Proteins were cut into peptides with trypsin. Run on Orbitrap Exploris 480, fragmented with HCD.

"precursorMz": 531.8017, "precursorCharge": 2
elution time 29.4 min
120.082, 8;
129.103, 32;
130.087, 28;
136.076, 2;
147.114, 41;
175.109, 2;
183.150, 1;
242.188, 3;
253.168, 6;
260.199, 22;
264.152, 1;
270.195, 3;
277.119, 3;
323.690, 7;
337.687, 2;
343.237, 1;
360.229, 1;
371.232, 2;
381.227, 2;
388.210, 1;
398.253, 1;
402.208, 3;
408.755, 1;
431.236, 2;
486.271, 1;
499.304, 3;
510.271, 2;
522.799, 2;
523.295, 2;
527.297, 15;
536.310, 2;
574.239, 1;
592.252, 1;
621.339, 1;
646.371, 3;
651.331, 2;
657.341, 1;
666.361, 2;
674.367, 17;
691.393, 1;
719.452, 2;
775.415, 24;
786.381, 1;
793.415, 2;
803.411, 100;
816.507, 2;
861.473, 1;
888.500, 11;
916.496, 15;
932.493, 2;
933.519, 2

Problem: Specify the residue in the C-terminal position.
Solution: It is lysine (K).

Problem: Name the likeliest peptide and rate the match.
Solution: LRQEFEIK (0.99)

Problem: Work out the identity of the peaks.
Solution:
120.082,imm(F)
129.103,y1-H2O
130.087,y1-NH3
147.114,y1
242.188,y2-H2O
253.168,b2-NH3
260.199,y2
264.152,b4²⁺
270.195,b2
277.119,int EF
337.687,b5²⁺
371.232,y3-H2O
381.227,b3-NH3
388.210,y6-H2O²⁺
398.253,b3
402.208,b6²⁺
499.304,a4
510.271,b4-NH3
522.799,precursor-H2O²⁺
523.295,precursor-NH3²⁺
527.297,b4
536.310,y4
646.371,a5
657.341,b5-NH3
674.367,b5
775.415,a6
786.381,b6-NH3
793.415,y6
803.411,b6
888.500,a7
916.496,b7
932.493,y7-NH3